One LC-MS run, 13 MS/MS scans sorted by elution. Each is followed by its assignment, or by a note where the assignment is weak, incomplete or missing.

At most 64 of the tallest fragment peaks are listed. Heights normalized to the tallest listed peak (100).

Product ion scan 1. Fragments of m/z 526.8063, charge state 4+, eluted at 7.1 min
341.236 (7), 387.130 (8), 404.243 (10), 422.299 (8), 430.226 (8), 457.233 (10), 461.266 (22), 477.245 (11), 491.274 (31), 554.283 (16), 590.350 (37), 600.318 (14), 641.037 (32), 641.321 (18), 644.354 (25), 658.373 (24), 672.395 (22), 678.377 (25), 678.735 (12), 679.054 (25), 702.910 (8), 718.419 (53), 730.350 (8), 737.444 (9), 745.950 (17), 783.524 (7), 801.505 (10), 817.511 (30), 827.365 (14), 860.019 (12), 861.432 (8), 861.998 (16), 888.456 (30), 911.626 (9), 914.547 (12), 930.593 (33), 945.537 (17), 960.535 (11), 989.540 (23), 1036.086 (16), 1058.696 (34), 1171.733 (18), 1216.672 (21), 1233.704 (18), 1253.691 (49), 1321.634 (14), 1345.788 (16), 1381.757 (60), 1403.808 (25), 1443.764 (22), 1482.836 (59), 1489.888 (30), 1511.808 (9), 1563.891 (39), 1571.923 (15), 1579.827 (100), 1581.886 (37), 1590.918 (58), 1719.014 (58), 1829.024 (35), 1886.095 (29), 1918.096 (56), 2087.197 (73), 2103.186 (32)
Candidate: ANAEKTSGSSIKIVKVSKKE (confident)
PTMs: none; Intensity explained: 26%; Neutral mass: 2103.196 Da
Fragment ions: y3 +KKE (404.243); y4 +S (491.274); y5 +V (590.350); y7 +VK (817.511); y8 +I (930.593); y9 +K (1058.696); y14 (1489.888); y15 +T (1590.918); y16 +K (1719.014); y16 2+ (860.019); y19 3+ +NAE (678.377); b13 2+ (644.354); b18 (1829.024); int(AEKT) (430.226)

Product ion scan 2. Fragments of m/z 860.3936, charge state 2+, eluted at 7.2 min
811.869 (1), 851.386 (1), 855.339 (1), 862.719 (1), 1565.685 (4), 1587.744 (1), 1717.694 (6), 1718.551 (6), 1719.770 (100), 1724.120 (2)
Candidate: PGPGGPGGAGGARGGAGGGPSGD (tentative)
Neutral mass: 1718.773 Da
Fragment ions: y21 (1565.685); y22 2+ +G (811.869); precursor-H2O 2+ (851.386); precursor (1719.770)

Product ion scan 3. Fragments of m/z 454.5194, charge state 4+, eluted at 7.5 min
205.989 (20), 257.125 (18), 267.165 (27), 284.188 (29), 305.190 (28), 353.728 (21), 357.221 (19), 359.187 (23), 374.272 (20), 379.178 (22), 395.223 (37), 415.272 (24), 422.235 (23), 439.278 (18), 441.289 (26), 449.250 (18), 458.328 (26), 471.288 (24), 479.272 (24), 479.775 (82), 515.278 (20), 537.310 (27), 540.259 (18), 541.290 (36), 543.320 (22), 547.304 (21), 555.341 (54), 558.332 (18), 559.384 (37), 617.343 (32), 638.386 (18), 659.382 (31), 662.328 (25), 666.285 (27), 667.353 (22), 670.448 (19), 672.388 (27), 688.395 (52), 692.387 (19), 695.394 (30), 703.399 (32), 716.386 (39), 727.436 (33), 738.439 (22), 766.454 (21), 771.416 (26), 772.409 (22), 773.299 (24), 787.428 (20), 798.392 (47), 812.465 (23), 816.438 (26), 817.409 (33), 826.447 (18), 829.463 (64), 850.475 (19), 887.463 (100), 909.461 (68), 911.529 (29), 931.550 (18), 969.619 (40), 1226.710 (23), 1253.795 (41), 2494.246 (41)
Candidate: TVRKAMEAVAAQGKVKK (fairly confident)
PTMs: none; Intensity explained: 13%; Neutral mass: 1814.048 Da
Fragment ions: y3 +VKK (374.272); y5 +GK (559.384); y8 2+ +AAQ (415.272); b3 +TVR (357.221); b7 (816.438); b8 +A (887.463); b16-NH3 2+ (826.447)

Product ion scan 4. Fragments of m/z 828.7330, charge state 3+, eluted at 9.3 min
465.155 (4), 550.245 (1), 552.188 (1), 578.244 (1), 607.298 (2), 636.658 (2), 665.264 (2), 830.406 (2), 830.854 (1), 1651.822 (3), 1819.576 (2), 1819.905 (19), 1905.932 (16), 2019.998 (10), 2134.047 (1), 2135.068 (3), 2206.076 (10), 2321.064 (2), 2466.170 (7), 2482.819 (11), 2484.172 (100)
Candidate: YDADLSPAGHEEAKRGGQALRDAG (fairly confident)
PTMs: none; Intensity explained: 78%; Neutral mass: 2483.177 Da
Fragment ions: y16 (1651.822); y18 +PA (1819.905); y20 +LS (2019.998); y21 +D (2135.068); y22 +A (2206.076); b4 (465.155); b5 +L (578.244); b6 +S (665.264); b22-NH3 (2321.064); a5 (550.245); precursor (2484.172)

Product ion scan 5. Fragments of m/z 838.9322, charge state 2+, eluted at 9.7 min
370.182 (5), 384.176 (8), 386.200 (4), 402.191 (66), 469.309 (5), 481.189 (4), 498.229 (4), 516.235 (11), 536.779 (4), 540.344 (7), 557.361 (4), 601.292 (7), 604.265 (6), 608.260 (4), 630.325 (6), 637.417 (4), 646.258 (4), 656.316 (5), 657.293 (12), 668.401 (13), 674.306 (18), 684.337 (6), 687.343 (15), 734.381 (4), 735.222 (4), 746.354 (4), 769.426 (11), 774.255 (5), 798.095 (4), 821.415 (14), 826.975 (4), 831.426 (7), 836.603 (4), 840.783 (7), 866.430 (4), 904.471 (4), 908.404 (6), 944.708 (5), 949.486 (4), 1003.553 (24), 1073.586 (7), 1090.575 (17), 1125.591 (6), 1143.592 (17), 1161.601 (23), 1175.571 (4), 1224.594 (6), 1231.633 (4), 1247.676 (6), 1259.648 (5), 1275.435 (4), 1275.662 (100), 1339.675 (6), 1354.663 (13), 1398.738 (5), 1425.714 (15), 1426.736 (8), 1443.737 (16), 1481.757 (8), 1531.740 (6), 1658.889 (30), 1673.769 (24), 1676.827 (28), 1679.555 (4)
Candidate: KVIQAQTAYSANPASQ (confident)
PTMs: none; Intensity explained: 53%; Neutral mass: 1675.850 Da
Fragment ions: y4 (402.191); y5 +N (516.235); y7 +SA (674.306); y9 +AY (908.404); b4 (469.309); b5 +A (540.344); b6 +Q (668.401); b9 +TAY (1003.553); b10 +S (1090.575); b11 +A (1161.601); b12 +N (1275.662); b14 +PA (1443.737); y4-H2O (384.176); y5-H2O (498.229); y15-NH3 (1531.740); b10-H2O 2+ (536.779); b11-H2O (1143.592); b14-H2O (1425.714); b14-NH3 (1426.736)

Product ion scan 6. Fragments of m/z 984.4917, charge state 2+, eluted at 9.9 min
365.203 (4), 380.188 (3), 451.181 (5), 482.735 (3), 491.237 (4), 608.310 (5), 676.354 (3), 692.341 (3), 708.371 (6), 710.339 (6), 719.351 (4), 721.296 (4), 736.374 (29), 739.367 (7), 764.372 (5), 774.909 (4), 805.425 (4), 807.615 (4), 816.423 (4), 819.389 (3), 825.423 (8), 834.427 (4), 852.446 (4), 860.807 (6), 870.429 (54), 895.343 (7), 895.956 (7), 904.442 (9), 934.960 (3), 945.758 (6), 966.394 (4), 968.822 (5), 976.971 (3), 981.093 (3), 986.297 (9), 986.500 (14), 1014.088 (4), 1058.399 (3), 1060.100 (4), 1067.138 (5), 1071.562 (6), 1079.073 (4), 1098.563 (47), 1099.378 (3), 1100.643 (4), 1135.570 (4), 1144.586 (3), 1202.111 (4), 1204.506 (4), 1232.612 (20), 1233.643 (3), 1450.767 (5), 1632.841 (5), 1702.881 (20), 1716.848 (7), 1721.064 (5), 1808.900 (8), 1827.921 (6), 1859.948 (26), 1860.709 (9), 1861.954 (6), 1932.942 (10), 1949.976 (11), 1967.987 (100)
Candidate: RPEPQQPPPAPGPGAATASAA (fairly confident)
PTMs: none; Intensity explained: 58%; Neutral mass: 1966.969 Da
Fragment ions: y6 (491.237); y11 (870.429); y14 +PPA (1135.570); y15 +P (1232.612); b5 (608.310); b6 +Q (736.374); b10 (1098.563); b15 2+ (739.367); b16 2+ +A (774.909); b17 2+ +T (825.423); b19 2+ +AS (904.442); b6-NH3 (719.351); b17-NH3 (1632.841); b17-H2O 2+ (816.423); b18-H2O (1702.881); b19-NH3 2+ (895.956); b20-NH3 (1861.954); a6 (708.371); precursor (1967.987); int(PGPGA) (380.188)

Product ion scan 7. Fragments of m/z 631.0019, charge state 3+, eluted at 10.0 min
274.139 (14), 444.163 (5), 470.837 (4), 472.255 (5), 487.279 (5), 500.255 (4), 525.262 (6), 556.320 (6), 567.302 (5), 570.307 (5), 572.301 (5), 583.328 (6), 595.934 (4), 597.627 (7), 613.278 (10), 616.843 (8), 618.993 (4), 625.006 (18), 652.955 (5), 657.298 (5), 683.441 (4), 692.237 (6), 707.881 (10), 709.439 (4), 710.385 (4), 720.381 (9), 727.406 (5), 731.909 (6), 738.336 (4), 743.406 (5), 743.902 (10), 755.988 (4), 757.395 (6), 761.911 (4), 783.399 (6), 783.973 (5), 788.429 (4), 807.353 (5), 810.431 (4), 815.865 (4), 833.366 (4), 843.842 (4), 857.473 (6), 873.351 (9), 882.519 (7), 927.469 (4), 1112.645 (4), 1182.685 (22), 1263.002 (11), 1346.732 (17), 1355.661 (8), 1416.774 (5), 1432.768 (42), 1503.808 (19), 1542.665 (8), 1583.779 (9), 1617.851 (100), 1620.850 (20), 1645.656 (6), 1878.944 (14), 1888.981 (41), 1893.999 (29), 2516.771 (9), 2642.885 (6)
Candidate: KVDKVIQAQTAYSANPAS (fairly confident)
PTMs: none; Intensity explained: 37%; Neutral mass: 1889.984 Da
Fragment ions: y3 +PAS (274.139); b6 (683.441); b10 2+ (556.320); b11 +A (1182.685); b13 +YS (1432.768); b14 +A (1503.808); b15 +N (1617.851); b11-NH3 2+ (583.328); b13-H2O 2+ (707.881); b14-H2O 2+ (743.406); b14-NH3 2+ (743.902)

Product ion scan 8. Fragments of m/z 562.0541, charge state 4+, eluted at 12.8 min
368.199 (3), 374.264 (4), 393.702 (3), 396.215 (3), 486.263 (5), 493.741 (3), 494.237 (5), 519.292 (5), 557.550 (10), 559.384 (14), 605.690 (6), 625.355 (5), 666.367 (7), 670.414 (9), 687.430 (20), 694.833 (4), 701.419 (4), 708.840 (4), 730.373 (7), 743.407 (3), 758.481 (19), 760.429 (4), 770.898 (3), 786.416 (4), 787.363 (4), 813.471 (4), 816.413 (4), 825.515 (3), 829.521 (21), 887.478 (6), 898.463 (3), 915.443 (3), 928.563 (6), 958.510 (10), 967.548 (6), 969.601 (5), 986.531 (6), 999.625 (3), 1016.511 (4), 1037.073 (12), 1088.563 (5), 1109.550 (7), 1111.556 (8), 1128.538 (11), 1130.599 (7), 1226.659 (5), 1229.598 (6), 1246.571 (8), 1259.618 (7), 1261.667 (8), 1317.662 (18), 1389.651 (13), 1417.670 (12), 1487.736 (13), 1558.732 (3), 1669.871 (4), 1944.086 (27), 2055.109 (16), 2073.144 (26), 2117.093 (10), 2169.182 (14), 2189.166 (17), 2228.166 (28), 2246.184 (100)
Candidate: GDEETVRKAMEAVAAQGKVKK (confident)
PTMs: none; Intensity explained: 33%; Neutral mass: 2244.187 Da
Fragment ions: y5 (559.384); y7 +AQ (758.481); y8 +A (829.521); y10 +AV (999.625); y17 3+ (605.690); y18 +E (1944.086); y19 +E (2073.144); y19 2+ (1037.073); b7 (787.363); b8 +K (915.443); b9 2+ +A (493.741); b11 +ME (1246.571); b13 2+ +AV (708.840); b14 +A (1487.736); b15 +A (1558.732); y6-NH3 (670.414); y19-H2O (2055.109); precursor-H2O 4+ (557.550); int(ETVR) (486.263)

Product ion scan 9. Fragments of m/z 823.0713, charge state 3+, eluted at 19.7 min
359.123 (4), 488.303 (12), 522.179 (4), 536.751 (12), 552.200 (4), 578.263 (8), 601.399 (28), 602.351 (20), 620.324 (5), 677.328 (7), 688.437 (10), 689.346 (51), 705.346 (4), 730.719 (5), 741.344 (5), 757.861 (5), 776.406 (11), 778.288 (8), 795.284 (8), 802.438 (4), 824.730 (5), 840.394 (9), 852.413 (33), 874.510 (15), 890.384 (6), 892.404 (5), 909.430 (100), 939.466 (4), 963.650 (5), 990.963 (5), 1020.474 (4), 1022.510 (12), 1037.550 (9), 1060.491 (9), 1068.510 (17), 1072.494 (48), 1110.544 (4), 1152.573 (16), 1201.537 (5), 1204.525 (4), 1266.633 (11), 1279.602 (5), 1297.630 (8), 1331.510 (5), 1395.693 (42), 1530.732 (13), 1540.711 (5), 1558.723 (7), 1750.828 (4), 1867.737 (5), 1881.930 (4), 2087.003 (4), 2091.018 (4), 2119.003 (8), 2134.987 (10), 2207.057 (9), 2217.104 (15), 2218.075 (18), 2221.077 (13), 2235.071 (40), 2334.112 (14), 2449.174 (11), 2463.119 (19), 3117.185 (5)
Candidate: FVKLISWYDNEYGYSNRVVD (confident)
PTMs: none; Intensity explained: 64%; Neutral mass: 2466.192 Da
Fragment ions: y6 (689.346); y7 +Y (852.413); y8 +G (909.430); y9 +Y (1072.494); y9 2+ (536.751); y10 +E (1201.537); y14 2+ (890.384); y18 (2221.077); b5 (601.399); b6 +S (688.437); b7 +W (874.510); b10 +YDN (1266.633); b11 +E (1395.693); b12 +Y (1558.723); b17 2+ (1068.510); b18 +V (2235.071); b19 +V (2334.112); y8-NH3 (892.404); b12-H2O (1540.711); b17-NH3 (2119.003); b18-H2O (2217.104); b18-NH3 (2218.075); a18 (2207.057); int(YDNE) (522.179); int(SWYD) (552.200)

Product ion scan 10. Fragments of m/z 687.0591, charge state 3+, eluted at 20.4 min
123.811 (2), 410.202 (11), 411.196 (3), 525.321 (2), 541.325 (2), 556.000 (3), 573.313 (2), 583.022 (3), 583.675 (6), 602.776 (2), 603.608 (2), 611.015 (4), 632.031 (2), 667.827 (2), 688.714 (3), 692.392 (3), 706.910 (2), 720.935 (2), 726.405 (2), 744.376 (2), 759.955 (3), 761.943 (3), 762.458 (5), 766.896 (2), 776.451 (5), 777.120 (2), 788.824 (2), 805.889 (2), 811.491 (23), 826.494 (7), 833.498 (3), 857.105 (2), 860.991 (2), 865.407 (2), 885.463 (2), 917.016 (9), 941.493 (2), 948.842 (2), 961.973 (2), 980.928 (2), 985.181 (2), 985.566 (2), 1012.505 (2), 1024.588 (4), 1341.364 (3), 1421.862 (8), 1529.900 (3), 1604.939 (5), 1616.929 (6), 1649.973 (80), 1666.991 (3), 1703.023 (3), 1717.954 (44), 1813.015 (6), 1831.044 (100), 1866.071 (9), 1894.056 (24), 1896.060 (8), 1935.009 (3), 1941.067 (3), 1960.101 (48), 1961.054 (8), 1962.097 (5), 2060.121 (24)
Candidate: VELTSLKGRERLGPIPFF (fairly confident)
PTMs: none; Intensity explained: 60%; Neutral mass: 2058.155 Da
Fragment ions: y3 +PFF (410.202); y13 (1529.900); y14 +S (1616.929); y15 +T (1717.954); y16 +L (1831.044); y17 +E (1960.101); b15 (1649.973); b17 +PF (1894.056); y16-H2O (1813.015); b14-H2O 2+ (759.955)

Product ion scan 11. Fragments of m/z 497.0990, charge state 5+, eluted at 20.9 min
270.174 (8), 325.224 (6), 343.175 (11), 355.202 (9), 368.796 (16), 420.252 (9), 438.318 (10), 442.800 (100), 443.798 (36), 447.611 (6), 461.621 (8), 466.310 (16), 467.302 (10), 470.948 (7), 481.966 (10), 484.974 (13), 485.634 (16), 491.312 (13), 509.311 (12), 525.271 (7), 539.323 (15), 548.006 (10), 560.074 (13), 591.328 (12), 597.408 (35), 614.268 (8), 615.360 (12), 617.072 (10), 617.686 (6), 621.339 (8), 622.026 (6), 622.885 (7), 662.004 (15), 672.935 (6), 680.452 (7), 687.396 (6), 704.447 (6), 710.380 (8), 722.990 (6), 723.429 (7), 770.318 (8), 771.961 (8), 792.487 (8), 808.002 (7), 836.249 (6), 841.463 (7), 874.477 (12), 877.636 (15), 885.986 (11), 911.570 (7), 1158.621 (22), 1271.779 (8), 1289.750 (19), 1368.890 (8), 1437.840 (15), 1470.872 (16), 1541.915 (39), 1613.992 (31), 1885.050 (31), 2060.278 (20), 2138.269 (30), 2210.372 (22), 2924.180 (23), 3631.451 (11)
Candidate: GREAVTFLRKIKAAVEDPRVLL (fairly confident)
PTMs: none; Intensity explained: 18%; Neutral mass: 2480.459 Da
Fragment ions: y5 (597.408); y7 +ED (841.463); b3 +GRE (343.175); b8 (874.477); b11 +RKI (1271.779); b13 +KA (1470.872); b14 +A (1541.915); b17 +VED (1885.050)

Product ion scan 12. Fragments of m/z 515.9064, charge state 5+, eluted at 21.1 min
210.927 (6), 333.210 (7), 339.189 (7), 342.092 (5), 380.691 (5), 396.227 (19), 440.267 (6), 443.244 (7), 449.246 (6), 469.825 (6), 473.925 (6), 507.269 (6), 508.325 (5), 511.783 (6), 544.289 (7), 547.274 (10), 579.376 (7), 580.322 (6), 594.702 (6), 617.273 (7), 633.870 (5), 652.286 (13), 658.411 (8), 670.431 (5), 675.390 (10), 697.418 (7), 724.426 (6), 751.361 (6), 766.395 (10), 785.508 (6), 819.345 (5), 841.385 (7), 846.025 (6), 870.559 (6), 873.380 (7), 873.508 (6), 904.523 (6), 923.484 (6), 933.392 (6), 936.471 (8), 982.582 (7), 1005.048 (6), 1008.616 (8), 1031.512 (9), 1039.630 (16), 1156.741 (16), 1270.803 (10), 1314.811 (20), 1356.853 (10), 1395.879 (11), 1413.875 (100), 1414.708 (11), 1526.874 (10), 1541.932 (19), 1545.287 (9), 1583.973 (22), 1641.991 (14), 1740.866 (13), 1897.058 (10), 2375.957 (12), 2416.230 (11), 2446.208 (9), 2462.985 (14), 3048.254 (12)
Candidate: WHEKALAVGGLGSIIRVLTARKTV (tentative)
Neutral mass: 2574.496 Da
Fragment ions: y10 (1156.741); y12 +SI (1356.853); y13 +G (1413.875); y15 +GL (1583.973); b14 3+ (473.925)

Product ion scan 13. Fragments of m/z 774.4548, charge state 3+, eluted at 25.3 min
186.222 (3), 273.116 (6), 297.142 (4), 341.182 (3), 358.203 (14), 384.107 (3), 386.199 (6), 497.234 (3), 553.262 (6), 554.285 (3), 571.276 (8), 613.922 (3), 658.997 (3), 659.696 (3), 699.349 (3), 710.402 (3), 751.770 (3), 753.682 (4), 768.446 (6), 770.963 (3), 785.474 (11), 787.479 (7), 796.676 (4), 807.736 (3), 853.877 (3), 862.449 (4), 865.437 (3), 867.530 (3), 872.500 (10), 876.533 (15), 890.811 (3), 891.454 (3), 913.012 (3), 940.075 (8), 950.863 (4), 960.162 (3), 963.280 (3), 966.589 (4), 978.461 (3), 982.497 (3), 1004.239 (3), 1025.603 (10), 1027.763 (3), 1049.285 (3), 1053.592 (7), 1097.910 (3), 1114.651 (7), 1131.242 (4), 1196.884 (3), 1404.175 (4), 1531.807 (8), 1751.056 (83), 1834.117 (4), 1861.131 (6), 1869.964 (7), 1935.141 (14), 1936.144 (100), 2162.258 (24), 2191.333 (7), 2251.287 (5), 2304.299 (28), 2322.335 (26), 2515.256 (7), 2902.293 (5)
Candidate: ASGGIGQPLSLLLKNSPLVSRLT (fairly confident)
PTMs: none; Intensity explained: 49%; Neutral mass: 2320.343 Da
Fragment ions: y7 (785.474); y8 +S (872.500); y10 +KN (1114.651); y14 2+ (770.963); y16 +PL (1751.056); y17 2+ +Q (940.075); y18 +G (1936.144); b4 (273.116); b5 +I (386.199); b7 +GQ (571.276); y16-NH3 2+ (867.530); y17-H2O (1861.131); b7-H2O (553.262); a5 (358.203); precursor-H2O 3+ (768.446)

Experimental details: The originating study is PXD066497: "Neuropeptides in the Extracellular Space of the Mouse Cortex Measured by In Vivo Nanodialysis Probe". Material from Mus musculus was analysed. Neuropeptides in the extracellular space of mouse primary somatosensory cortex were sampled in vivo with a membrane-free silicon nanodialysis probe and analysed by LC-MS (DDA-PASEF discovery, PRM-PASEF targeted). Somatosensory cortex tissue extracts were analysed by DDA to build a spectral library and to compare peptides with local mRNA expression. Dialysate: collected in capillaries, C18 ZipTip cleanup. Tissue: three-step extraction (water, acidified acetone, 0.25% formic acid). nanoElute C18 column (75 µm x 150 mm), 0.1% formic acid/acetonitrile gradient, timsTOF Pro, DDA-PASEF or PRM-PASEF. Sample preparation did not include digestion with a protease. Instrument of acquisition: timsTOF Pro.